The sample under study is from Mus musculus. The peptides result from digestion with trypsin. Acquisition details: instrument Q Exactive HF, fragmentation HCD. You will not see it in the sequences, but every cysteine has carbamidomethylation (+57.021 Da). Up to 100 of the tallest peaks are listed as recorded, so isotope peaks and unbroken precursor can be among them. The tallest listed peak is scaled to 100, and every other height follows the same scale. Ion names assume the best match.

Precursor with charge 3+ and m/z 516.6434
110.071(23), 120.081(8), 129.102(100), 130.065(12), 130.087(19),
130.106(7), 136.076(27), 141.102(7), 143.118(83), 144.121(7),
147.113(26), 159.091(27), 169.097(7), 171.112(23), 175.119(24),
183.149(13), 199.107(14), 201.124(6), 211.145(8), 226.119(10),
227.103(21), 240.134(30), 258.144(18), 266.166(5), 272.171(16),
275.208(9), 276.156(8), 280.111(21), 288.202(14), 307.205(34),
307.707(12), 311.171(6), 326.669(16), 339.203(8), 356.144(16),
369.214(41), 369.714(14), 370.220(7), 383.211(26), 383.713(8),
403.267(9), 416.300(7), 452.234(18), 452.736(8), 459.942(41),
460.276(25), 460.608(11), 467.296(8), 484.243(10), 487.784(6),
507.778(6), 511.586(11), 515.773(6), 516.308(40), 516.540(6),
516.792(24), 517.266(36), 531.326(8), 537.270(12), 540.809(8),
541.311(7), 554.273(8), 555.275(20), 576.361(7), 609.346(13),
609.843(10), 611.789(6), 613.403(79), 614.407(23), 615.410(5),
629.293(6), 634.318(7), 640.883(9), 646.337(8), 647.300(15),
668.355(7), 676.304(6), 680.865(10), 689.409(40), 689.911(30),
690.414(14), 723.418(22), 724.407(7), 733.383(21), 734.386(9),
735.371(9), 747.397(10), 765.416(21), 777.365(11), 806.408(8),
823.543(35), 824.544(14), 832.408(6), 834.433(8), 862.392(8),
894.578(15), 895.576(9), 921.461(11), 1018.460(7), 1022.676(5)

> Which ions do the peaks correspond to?
y1 +K 147.113
y2 +K 275.208
y3 +Q 403.267
y5 +PI 613.403
y5++ 307.205
y7 +PL 823.543
y8 +A 894.578
y9 +K 1022.676
y10++ +E 576.361
y11++ +E 640.883
y12++ +P 689.409
y12+++ 459.942
b2 +AV 171.112
y1-H2O 129.102
y1-NH3 130.087
a2 143.118
int PIQ 339.203
int PEE 356.144
int PIQK 467.296
int PEEK 484.243
int PEEKA 555.275
y1-H2O iso1 130.106
a2 iso1 144.121
y5++ iso1 307.707
y12+++ iso1 460.276
y12+++ iso2 460.608
y5 iso1 614.407
y5 iso2 615.410
y12++ iso1 689.911
y12++ iso2 690.414
y7 iso1 824.544
y8 iso1 895.576

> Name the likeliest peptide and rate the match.
1) AVPEEKAPLPIQKK | confident
Likely co-fragmented peptide: EKADWSSLSRDEK (3+), giving b2 258.144, y2 276.156, y5 634.318, y6 747.397, y7 834.433, y8 921.461